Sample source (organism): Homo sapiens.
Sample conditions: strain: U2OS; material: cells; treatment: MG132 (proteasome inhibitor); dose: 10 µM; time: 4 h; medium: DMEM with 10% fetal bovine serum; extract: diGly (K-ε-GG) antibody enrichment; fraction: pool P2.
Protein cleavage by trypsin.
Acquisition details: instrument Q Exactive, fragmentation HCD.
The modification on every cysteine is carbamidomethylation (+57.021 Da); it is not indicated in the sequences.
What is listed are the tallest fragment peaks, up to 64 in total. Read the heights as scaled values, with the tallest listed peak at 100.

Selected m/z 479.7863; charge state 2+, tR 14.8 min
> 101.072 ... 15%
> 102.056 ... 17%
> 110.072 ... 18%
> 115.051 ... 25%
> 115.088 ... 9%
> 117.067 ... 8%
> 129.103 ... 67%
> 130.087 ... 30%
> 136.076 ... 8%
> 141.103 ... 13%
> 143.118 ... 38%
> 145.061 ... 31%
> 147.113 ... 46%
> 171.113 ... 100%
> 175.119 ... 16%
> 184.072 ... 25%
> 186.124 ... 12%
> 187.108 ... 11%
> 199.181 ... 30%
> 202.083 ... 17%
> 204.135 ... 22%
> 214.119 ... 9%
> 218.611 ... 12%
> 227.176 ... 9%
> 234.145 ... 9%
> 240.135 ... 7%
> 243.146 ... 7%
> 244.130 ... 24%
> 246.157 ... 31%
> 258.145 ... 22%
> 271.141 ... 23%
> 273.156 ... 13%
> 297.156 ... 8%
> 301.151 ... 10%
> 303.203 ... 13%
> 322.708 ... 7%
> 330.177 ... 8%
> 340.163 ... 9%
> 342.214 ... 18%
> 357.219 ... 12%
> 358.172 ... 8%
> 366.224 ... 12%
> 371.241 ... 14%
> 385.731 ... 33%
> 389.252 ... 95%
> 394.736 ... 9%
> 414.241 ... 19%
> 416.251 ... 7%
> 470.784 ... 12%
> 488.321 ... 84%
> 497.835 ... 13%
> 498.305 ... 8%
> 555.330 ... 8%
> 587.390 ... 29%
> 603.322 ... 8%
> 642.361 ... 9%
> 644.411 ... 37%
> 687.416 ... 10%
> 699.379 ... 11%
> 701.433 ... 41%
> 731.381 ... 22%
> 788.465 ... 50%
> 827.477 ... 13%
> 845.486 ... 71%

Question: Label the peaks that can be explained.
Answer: {"147.11": "y1 +K", "389.25": "y2 +K(+114.04)", "488.32": "y3 +V", "587.39": "y4 +V", "644.41": "y5 +G", "322.71": "y5++", "701.43": "y6 +G", "788.47": "y7 +S", "394.74": "y7++", "845.49": "y8 +G", "171.11": "b2 +LG", "258.15": "b3 +S", "129.10": "y1-H2O", "130.09": "y1-NH3", "371.24": "y2-H2O", "385.73": "y7-H2O++", "827.48": "y8-H2O", "414.24": "y8-H2O++", "240.14": "b3-H2O", "297.16": "b4-H2O", "143.12": "a2", "470.78": "parent-H2O++", "115.05": "GG internal", "117.07": "GS-CO internal", "145.06": "GS internal", "184.07": "GSG-H2O internal", "202.08": "GSG internal", "214.12": "GGV internal", "301.15": "SGGV internal", "342.21": "VK(+114.04) internal", "498.31": "GVVK(+114.04) internal"}

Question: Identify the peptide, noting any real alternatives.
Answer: LGSGGVVK(+114.04)K, probability 98%

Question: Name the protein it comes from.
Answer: Deubiquitinating protein VCPIP1 (VCPIP1, Q96JH7), residues 1006 to 1014.

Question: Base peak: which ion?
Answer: The annotation at m/z 171.113 is b2, which stands for the first 2 residues (LG), charge 1+.

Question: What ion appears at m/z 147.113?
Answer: Assignment for m/z 147.113: y1, i.e. the last residue (K), charge 1+.